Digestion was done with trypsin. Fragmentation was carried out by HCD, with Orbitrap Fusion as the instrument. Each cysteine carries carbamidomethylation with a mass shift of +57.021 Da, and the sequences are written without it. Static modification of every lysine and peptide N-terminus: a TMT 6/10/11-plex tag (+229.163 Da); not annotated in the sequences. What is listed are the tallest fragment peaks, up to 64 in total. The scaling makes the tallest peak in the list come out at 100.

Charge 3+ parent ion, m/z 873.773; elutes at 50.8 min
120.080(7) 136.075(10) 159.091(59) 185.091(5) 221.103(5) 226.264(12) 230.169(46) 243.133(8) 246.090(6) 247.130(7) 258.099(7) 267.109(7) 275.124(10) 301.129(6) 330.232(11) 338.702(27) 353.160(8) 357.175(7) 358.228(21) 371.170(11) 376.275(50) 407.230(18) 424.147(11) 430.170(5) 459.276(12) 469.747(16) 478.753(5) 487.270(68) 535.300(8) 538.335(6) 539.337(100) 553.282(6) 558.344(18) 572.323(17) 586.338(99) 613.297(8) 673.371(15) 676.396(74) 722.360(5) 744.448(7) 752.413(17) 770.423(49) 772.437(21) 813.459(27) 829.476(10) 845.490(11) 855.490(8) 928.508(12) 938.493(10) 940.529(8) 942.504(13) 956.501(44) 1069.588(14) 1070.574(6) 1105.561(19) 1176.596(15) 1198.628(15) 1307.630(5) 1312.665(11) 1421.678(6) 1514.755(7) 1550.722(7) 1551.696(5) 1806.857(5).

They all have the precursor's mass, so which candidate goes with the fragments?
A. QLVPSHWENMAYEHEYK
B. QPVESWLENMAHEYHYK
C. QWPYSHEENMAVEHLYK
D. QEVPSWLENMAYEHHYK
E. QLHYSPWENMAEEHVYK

QEVPSWLENMAYEHHYK, option D. Count the b and y ions that match: 3 for A, 17 for B, 3 for C, 23 for D and 3 for E.

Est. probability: 99%
Assignments:
539.337  y_2
586.338  b_3
676.396  y_3
487.270  b_2
159.091  imm W
376.275  y_1
770.423  b_5
230.169  intact tag
956.501  b_6
813.459  y_4
338.702  y_3^2
358.228  b_1
1105.561  y_6
558.344  a_3
407.230  y_4^2
752.413  b_5-H2O
1176.596  y_7
1198.628  b_8
1069.588  b_7
942.504  y_5
928.508  a_6
459.276  a_2
1312.665  b_9
330.232  a_1
371.170  internal-PSW
136.075  imm Y
938.493  b_6-H2O
275.124  internal-HH
613.297  internal-PSWLE
243.133  internal-LE
353.160  internal-PSW-H2O
1514.755  b_11
357.175  internal-LEN
267.109  internal-EH
1550.722  y_10
247.130  internal-HH-CO
553.282  y_6^2
301.129  internal-HY
246.090  internal-NM
1421.678  y_9
430.170  internal-YEH
1806.857  b_13
1307.630  y_8
185.091  internal-PS